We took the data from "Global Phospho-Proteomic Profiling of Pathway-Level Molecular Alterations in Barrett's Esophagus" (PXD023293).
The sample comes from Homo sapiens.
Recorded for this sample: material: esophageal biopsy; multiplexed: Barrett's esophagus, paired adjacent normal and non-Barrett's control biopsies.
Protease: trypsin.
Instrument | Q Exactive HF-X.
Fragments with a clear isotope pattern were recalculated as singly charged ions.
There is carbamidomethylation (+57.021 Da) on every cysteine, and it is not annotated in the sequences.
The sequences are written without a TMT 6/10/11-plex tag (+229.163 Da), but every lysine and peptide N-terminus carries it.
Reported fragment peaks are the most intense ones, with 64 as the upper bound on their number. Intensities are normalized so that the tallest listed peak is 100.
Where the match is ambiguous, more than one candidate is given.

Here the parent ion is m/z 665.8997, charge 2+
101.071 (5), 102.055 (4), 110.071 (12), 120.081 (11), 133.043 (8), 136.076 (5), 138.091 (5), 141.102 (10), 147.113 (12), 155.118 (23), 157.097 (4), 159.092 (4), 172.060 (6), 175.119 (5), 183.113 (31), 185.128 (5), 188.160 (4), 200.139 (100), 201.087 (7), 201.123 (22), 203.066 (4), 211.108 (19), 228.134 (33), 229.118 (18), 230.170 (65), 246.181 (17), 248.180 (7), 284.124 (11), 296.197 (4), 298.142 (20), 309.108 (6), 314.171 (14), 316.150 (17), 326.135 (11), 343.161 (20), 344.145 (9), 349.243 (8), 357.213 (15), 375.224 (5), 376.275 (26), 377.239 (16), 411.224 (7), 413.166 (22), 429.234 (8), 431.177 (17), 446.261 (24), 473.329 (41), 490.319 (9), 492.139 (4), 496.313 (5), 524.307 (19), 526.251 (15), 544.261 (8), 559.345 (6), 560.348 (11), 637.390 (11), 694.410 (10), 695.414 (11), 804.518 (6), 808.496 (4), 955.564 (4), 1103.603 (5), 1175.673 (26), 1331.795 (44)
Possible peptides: {"FFIGFGGK": "90%"}
Share of listed intensity explained: 19%
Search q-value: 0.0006
From protein: Ribokinase (RBKS, Q9H477)
Position in protein: 47-54
Measured neutral mass: 1329.785 Da
Residues whose order the peaks leave open: none
Fragment assignments:
101.071 5 ?
102.055 4 ?
110.071 12 ?
120.081 11 immonium F
133.043 8 ?
136.076 5 ?
138.091 5 ?
141.102 10 ?
147.113 12 ?
155.118 23 ?
157.097 4 ?
159.092 4 ?
172.060 6 ?
175.119 5 ?
183.113 31 ?
185.128 5 ?
188.160 4 ?
200.139 100 ?
201.087 7 ?
201.123 22 ?
203.066 4 ?
211.108 19 ?
228.134 33 ?
229.118 18 ?
230.170 65 tag ion
246.181 17 ?
248.180 7 ?
284.124 11 ?
296.197 4 ?
298.142 20 ?
309.108 6 ?
314.171 14 ?
316.150 17 ?
326.135 11 ?
343.161 20 ?
344.145 9 ?
349.243 8 a1+
357.213 15 ?
375.224 5 ?
376.275 26 y1+
377.239 16 b1+
411.224 7 ?
413.166 22 ?
429.234 8 ?
431.177 17 ?
446.261 24 ?
473.329 41 ?
490.319 9 y3+
492.139 4 ?
496.313 5 a2+
524.307 19 b2+
526.251 15 ?
544.261 8 ?
559.345 6 ?
560.348 11 ?
637.390 11 b3+
694.410 10 b4+
695.414 11 ?
804.518 6 ?
808.496 4 ?
955.564 4 ?
1103.603 5 ?
1175.673 26 ?
1331.795 44 ?